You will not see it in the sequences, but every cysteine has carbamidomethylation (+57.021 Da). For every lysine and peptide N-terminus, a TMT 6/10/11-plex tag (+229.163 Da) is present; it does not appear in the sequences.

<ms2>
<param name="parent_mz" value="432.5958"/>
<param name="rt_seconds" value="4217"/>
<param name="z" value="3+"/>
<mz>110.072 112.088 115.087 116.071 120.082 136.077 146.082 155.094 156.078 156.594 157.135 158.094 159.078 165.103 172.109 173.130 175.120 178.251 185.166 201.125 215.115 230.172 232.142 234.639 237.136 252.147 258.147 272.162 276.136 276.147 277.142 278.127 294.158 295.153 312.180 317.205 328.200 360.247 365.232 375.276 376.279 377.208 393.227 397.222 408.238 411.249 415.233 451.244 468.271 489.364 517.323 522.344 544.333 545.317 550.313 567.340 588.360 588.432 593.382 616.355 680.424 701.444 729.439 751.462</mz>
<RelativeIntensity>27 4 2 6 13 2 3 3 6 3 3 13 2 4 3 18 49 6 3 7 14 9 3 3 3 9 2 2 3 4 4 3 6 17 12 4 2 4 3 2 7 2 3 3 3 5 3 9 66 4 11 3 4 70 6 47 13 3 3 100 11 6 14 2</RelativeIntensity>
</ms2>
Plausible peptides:
  SDIAIVGVHR - 99%
Molecular formula: C54[13C]4H99N16[15N]O16; Monoisotopic mass: 1294.7560 Da; Error: +7.4 ppm; Explained intensity: 75%; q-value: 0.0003; Species: Desulfitobacterium hafniense; Termini: one end was not made by the enzyme
Fragment assignments:
175.120 y1
312.180 y2
156.594 y2(2+)
411.249 y3
468.271 y4
234.639 y4(2+)
567.340 y5
680.424 y6
751.462 y7
317.205 b1
545.317 b3
616.355 b4
729.439 b5
158.094 y1-17
295.153 y2-17
451.244 y4-17
550.313 y5-17
517.323 a3
588.360 a4
701.444 a5
237.136 int(VH)
294.158 int(GVH)
393.227 int(VGVH)
110.072 imm. H
112.088 imm. R-17
230.172 whole tag

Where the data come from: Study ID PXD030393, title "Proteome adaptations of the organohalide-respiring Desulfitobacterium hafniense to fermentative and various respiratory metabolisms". organism=Desulfitobacterium hafniense DCB-2. The sample: strain: DCB-2; material: cells; extract: OFF-Gel peptide fraction; fraction: 10. The digesting enzyme was trypsin. MS instrument: Orbitrap Fusion Lumos | fragmentation: HCD.